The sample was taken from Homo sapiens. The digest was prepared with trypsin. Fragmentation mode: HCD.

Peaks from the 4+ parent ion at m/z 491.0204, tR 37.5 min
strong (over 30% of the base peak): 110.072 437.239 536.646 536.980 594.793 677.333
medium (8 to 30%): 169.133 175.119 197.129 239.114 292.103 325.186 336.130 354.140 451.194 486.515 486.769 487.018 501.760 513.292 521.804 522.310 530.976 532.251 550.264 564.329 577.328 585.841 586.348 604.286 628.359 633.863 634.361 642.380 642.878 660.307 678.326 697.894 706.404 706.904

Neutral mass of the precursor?
The value is 1960.052 Da, the product of (m/z − 1.00728) and 4.

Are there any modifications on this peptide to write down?
No.

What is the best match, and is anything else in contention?
HTDPVQLQAAGRVRWAR
Estimated probability: 99%

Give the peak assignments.
110.072 = immonium H, 169.133 = int(PV-CO), 175.119 = y1, 197.129 = int(PV), 239.114 = b2, 325.186 = int(PVQ), 336.130 = b3-H2O, 354.140 = b3, 451.194 = b4, 486.515 = precursor-H2O^4, 486.769 = precursor-NH3^4, 487.018 = precursor-NH3^4 iso1, 513.292 = y9-NH3^2, 521.804 = y9^2, 522.310 = y9^2 iso1, 532.251 = b5-H2O, 536.646 = y14^3, 536.980 = y14^3 iso1, 550.264 = b5, 633.863 = y11-NH3^2, 634.361 = y11-NH3^2 iso1, 642.380 = y11^2, 642.878 = y11^2 iso1, 660.307 = b6-H2O, 678.326 = b6, 697.894 = y12-NH3^2, 706.404 = y12^2, 706.904 = y12^2 iso1